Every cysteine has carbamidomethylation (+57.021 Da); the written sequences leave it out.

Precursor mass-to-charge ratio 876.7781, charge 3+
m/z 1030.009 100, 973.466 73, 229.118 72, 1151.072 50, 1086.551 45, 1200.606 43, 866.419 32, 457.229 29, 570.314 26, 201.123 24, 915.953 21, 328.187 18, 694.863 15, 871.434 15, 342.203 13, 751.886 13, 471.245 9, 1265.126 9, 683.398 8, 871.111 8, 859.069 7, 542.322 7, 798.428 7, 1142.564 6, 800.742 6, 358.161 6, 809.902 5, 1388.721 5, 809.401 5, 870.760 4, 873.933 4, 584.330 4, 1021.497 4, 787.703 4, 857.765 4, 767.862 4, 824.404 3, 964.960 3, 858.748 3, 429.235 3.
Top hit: VEVEIIDVNDNPPSFGTEQREIK - very strong
Elemental formula: C114H182N30O41
Theoretical neutral mass: 2627.3079 Da
Measured neutral mass: 2627.312 Da
Stretches of unproven order: P12-K23
Fragment assignments:
- y18^2, 1030.009
- y17^2, 973.466
- b2, 229.118
- y20^2, 1151.072
- y19^2, 1086.551
- y21^2, 1200.606
- y15^2, 866.419
- b4, 457.229
- b5, 570.314
- a2, 201.123
- y16^2, 915.953
- b3, 328.187
- y12^2, 694.863
- int VEI, 342.203
- y13^2, 751.886
- int EVEI, 471.245
- y22^2, 1265.126
- b6, 683.398
- a5, 542.322
- b7, 798.428
- y20-NH3^2, 1142.564
- y21^3, 800.742
- int EVE, 358.161
- y14^2 iso1, 809.902
- y12, 1388.721
- y14^2, 809.401
- y18-NH3^2, 1021.497
- y17-NH3^2, 964.960
- a4, 429.235

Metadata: Experimental condition: run type: standard. Fragmented using HCD. No biological sample was used; the peptides were synthesised.